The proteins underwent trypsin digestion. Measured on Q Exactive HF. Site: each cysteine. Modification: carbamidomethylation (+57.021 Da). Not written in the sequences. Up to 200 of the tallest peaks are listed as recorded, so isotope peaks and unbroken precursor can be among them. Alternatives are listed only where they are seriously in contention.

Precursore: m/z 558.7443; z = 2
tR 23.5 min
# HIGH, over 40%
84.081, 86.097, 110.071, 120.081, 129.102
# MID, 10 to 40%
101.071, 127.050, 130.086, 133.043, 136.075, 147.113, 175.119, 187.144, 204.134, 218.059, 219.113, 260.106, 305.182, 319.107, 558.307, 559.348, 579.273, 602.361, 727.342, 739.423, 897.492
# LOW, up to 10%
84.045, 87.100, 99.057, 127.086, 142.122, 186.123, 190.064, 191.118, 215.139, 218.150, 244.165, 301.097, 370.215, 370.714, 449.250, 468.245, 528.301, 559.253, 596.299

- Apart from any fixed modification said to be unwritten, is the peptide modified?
  No, there is none to report.

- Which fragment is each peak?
  147.113 (y1+ +K), 204.134 (y2+ +G), 305.182 (y3+ +T), 468.245 (y4+ +Y), 596.299 (y5+ +Q), 727.342 (y6+ +M), 218.059 (b2+ +CG), 319.107 (b3+ +T), 129.102 (y1-H2O+), 130.086 (y1-NH3+), 186.123 (y2-H2O+), 579.273 (y5-NH3+), 301.097 (b3-H2O+), 133.043 (a1+), 190.064 (a2+), 84.045 (Q-NH3 immonium), 84.081 (K-NH3 immonium), 101.071 (Q immonium), 136.075 (Y immonium)

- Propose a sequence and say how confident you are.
  CGTAMQYTGK, probability 99%

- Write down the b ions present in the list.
  b2 and b3.

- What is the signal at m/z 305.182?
  The peak at m/z 305.182 is y3+: the last 3 residues (TGK), charge 1+.